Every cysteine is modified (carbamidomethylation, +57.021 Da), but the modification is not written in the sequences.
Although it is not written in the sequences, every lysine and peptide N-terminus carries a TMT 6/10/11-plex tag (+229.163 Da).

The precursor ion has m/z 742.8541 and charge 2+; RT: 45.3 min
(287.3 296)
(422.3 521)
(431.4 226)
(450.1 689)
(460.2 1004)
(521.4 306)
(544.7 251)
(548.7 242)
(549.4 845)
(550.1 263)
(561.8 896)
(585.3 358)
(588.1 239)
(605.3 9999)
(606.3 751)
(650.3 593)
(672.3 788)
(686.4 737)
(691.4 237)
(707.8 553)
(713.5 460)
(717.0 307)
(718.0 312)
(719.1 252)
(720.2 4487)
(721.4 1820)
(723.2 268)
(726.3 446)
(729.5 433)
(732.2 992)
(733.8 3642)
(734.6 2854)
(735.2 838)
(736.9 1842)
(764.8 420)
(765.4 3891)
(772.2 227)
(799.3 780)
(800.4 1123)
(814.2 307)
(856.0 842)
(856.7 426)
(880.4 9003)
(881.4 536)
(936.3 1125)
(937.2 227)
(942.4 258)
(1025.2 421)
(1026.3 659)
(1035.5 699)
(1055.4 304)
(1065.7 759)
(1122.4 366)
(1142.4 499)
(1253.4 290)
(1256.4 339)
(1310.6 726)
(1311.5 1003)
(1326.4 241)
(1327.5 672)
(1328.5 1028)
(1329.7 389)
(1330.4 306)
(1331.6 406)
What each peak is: 605.3 y6 | 720.2 y7 | 936.3 y9 | 1035.5 y10 | 287.3 b1 | 450.1 b2 | 549.4 b3 | 650.3 b4 | 765.4 b5 | 880.4 b6 | 1122.4 b9 | 1310.6 b11 | 422.3 a2 | 521.4 a3 | 733.8 precursor-H2O 2+ | 606.3 y6 isotope | 721.4 y7 isotope | 881.4 b6 isotope | 937.2 y9 isotope
Candidate: GYVTDDGQGMGR
P(correct): 99%
PTMs: only the fixed ones | Share of listed intensity explained: 60% | Backbone bonds with an ion: 8 of 11 | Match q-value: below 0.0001 | From protein: Fragile X messenger ribonucleoprotein 1 (Fmr1, P35922) | Species: Mus musculus | Residues the ladder does not order: G7-G9, M10-G11

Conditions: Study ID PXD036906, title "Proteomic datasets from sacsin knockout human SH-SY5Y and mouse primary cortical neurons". The sample was prepared from Mus musculus. Enzymatic digestion was performed using trypsin. Method used for fragmentation: CID. Fragment masses are of low resolution, good to about 0.5 m/z.